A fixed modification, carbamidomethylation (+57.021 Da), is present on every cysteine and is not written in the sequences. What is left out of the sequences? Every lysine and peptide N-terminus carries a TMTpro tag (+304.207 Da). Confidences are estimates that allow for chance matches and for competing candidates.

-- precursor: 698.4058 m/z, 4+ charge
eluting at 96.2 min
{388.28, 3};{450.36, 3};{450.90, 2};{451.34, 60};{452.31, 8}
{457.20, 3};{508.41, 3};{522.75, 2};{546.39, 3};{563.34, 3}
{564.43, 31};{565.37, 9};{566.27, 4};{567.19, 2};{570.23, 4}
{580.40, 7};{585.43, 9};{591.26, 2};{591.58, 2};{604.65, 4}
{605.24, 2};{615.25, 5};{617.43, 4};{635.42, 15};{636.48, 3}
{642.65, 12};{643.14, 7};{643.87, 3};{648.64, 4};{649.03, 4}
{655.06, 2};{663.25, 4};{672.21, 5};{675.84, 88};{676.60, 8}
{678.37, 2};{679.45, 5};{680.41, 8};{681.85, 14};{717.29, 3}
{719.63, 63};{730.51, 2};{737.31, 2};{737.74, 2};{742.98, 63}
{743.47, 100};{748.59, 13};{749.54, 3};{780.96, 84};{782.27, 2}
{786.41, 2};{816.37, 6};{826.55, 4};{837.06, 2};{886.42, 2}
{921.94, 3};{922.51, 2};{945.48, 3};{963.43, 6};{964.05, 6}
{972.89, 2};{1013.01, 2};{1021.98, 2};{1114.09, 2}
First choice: SMTGHLLGGAGGVETVATVLALK
Posterior probability: 99%
Mods: only the fixed ones; Theoretical neutral mass: 2789.5970 Da; Error: -1.1 ppm; Bond coverage: 4 of 22; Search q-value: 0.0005; Protein: 3-oxoacyl-[acyl-carrier-protein] synthase 2 (KY5_2468, A0A291Q7I7); Organism: Streptomyces formicae; Precursor neutral mass: 2789.594 Da; Residues whose order the peaks leave open: S1-V19
Annotated peaks:
451.34	y(1)
564.43	y(2)
635.42	y(3)
748.59	y(4)
565.37	y(2)+i
452.31	y(1)+i
617.43	y(3)-H2O
546.39	y(2)-H2O
636.48	y(3)+i
749.54	y(4)+i

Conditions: Organism: Streptomyces formicae. The sample: material: whole-cell biomass; medium: SFM agar; time: 5 days growth. Digestion was done with trypsin. Acquisition: CID on Orbitrap Eclipse. Fragment tolerance: 0.5 m/z.